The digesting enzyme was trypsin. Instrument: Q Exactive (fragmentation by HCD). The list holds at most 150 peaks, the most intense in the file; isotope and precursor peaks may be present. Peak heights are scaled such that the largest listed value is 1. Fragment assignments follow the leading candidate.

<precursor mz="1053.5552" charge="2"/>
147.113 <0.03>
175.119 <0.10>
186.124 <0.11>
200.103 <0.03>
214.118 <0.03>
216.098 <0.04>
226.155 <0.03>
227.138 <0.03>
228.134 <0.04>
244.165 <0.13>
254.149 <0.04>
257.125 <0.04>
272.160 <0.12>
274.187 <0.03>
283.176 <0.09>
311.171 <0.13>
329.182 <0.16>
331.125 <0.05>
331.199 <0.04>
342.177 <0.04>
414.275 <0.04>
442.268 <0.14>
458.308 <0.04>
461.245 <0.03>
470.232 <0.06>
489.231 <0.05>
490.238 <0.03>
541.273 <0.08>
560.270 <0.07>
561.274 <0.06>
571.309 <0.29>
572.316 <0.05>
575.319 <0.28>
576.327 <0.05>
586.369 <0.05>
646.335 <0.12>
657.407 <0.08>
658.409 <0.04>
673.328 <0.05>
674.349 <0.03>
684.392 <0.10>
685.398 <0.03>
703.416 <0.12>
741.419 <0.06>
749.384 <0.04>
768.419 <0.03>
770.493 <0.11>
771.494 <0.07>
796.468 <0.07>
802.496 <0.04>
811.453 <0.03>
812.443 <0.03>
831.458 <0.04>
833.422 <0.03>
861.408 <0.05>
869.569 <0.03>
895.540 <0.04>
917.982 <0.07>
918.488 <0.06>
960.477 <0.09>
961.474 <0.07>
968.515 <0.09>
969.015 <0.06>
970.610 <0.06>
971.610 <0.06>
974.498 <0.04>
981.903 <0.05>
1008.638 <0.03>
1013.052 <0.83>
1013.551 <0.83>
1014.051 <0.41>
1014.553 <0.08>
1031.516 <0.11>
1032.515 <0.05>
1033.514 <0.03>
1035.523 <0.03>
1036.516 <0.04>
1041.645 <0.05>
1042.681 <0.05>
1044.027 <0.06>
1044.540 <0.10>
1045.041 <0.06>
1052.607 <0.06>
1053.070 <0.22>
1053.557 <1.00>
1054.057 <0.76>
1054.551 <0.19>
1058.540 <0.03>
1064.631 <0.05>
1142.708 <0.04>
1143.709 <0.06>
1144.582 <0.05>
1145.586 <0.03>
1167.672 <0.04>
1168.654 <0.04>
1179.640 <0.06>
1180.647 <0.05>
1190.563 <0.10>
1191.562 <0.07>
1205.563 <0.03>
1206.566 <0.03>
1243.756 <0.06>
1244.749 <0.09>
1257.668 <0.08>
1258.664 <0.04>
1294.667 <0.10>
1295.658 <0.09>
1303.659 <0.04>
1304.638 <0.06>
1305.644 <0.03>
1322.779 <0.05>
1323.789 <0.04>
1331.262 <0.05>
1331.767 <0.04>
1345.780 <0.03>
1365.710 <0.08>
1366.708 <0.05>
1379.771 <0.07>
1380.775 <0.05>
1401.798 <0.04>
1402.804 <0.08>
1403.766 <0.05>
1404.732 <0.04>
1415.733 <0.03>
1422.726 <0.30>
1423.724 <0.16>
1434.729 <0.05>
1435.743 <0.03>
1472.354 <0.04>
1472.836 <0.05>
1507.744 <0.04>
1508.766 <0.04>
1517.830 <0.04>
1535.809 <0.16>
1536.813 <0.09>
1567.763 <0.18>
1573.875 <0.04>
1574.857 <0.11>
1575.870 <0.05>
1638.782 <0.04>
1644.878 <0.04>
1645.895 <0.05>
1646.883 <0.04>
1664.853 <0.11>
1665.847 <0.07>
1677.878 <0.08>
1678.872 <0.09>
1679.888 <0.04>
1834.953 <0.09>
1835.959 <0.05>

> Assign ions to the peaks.
147.11	y1+ +K
244.17	y2+ +P
331.20	y3+ +S
575.32	y5+ +PF
703.42	y6+ +K
1179.64	y10+
1294.67	y11+ +D
1365.71	y12+ +A
1422.73	y13+ +G
1535.81	y14+ +L
1664.85	y15+ +E
1834.95	y17+ +GL
917.98	y17++
968.52	y18++ +T
272.16	b2+ +[Carbamidomethyl]-IT
329.18	b3+ +G
442.27	b4+ +L
571.31	b5+ +E
684.39	b6+ +L
741.42	b7+ +G
1205.56	b11+
1304.64	b12+ +V
226.16	y2-H2O+
227.14	y2-NH3+
674.35	y12-H2O++
254.15	b2-H2O+
311.17	b3-H2O+
1053.56	p++
572.32	b5+ isotope
576.33	y5+ isotope
685.40	b6+ isotope
918.49	y17++ isotope
969.02	y18++ isotope
1054.06	p++ isotope
1054.55	p++ 2nd isotope
1180.65	y10+ isotope
1206.57	b11+ isotope
1305.64	b12+ isotope
1366.71	y12+ isotope
1423.72	y13+ isotope
1536.81	y14+ isotope
1665.85	y15+ isotope
1835.96	y17+ isotope

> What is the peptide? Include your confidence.
[Carbamidomethyl]-ITGLELGADDYVVKPFSPK
ID confidence: 90%

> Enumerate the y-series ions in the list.
y1, y2, y3, y5, y6, y10, y11, y12, y13, y14, y15, y17 and y18.